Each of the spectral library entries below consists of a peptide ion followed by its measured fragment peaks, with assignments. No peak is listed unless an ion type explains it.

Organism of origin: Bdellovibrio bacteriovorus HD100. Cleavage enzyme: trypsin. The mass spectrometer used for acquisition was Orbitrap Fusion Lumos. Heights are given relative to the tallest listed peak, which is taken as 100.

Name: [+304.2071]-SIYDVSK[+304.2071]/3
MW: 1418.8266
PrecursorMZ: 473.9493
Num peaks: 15
136.076 50 Imm-Y
269.679 7 y2^2
279.097 14 int. YD
305.214 28 tag ion
392.247 33 b1
451.319 81 y1
477.334 16 a2
487.317 9 b2-H2O
505.330 65 b2
538.352 100 y2
637.416 9 y3
640.393 7 a3
668.390 20 b3
752.446 8 y4
783.419 88 b4
Est. probability: 0.99

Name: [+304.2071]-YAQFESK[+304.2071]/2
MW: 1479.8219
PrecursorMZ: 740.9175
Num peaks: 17
305.214 46 tag ion
440.283 46 a1
451.320 39 y1
468.277 100 b1
511.317 11 a2
538.351 72 y2
539.314 67 b2
639.378 16 a3
667.376 99 b3
731.909 9 parent-H2O^2
732.407 10 parent-NH3^2
915.490 8 a5
925.494 13 y5-NH3
942.522 36 y5
943.483 69 b5
1013.559 67 y6
1030.511 23 b6
Est. probability: 0.99

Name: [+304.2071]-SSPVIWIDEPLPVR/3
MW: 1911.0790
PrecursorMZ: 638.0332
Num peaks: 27
159.091 49 Imm-W
175.119 7 y1
272.174 13 int. IW-CO
300.170 6 int. IW
305.214 3 tag ion
342.129 3 int. DEP
354.212 18 y3-NH3
371.239 16 y3
392.246 4 b1
415.194 3 int. WID
461.267 8 b2-H2O
479.277 31 b2
484.322 4 y4
581.375 69 y5
647.403 22 a4
675.398 100 b4
692.407 11 y6-H2O
710.417 34 y6
760.487 9 a5
788.482 78 b5
807.435 3 y7-H2O
825.444 60 y7
938.528 30 y8
946.567 4 a6
974.560 4 b6
1124.603 21 y9
1237.695 4 y10
Est. probability: 0.99

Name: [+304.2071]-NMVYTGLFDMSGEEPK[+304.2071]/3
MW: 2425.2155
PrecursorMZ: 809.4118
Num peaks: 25
259.092 4 int. EE
263.103 5 int. FD
274.103 4 int. SGE
274.690 7 y2^2
305.214 12 tag ion
419.258 9 b1
433.208 3 int. GLFD
451.320 22 y1
548.373 100 y2
550.298 20 b2
621.371 5 a3
649.366 46 b3
659.404 9 y3-H2O
677.414 8 y3
784.433 3 a4
806.459 4 y4
812.429 32 b4
863.479 16 y5
913.477 13 b5
950.513 7 y6
970.498 35 b6
1055.585 3 a7
1083.583 18 b7
1230.652 3 b8
1345.677 6 b9
Est. probability: 0.99